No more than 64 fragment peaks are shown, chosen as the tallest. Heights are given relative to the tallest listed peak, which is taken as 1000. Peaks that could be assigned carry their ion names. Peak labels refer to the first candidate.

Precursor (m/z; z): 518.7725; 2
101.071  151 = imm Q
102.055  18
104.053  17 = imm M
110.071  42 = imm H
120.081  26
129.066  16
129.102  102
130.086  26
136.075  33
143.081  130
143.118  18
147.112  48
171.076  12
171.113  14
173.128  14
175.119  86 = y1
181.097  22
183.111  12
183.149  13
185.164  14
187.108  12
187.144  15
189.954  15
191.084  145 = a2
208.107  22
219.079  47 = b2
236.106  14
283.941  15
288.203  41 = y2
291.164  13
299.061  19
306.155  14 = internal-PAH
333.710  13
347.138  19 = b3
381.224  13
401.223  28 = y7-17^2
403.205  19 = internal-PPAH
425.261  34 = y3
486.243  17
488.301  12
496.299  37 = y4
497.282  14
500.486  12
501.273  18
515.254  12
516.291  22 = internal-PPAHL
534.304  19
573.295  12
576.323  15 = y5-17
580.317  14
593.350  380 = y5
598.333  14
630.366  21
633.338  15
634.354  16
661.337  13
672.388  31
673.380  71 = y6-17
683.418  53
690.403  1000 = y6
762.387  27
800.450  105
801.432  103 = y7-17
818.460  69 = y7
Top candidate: SMQPPAHLR
Est. probability: 0.99
Also possible: none
PTMs: none | Precursor mass error: +2.0 ppm | Share of listed intensity explained: 68% | Backbone bonds with an ion: 7 of 8 | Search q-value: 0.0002 | Protein match: LIM zinc-binding domain-containing Nebulette (Nebl, Q9DC07) | Order not fixed by the main ion series: S1-M2

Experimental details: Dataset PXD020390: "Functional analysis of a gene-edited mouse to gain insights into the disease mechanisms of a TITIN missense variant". The biological source of the sample is Mus musculus. Experimental condition: material: heart. The protein sample was treated with trypsin for digestion. The instrument used was Q Exactive.